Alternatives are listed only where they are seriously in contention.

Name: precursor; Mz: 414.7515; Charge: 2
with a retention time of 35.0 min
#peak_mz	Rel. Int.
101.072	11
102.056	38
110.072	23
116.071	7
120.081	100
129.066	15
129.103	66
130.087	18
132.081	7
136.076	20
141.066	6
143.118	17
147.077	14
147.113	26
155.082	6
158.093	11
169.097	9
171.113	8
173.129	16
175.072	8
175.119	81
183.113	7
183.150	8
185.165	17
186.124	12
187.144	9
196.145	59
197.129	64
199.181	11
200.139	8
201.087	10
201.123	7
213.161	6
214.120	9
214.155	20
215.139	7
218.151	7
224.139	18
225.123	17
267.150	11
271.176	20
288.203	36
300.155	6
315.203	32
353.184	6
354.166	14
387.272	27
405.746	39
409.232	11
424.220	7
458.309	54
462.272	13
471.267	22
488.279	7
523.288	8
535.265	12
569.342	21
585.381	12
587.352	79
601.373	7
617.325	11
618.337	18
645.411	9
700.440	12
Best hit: QLEAVIR 0.99
PTMs: none
Precursor mass error: +2.3 ppm
Matched intensity: 40%
Backbone bonds with an ion: 6 of 6
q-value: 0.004
Organism: Drosophila melanogaster
Precursor neutral mass: 827.488 Da
Explained peaks: y1 175.119; y2 288.203; y3 387.272; y4 458.309; y5 587.352; y6 700.440; y1-NH3 158.093; y2-NH3 271.176; y5-H2O 569.342; b2-H2O 224.139; b2-NH3 225.123; b3-H2O 353.184; b3-NH3 354.166; b4-H2O 424.220; b5-H2O 523.288; a1 101.072; a2 214.155; parent-H2O++ 405.746; internal EAV 300.155; imm. E 102.056

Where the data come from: The sample material stems from Drosophila melanogaster. Proteolytic enzyme: trypsin. Instrument = Q Exactive; fragmentation = HCD.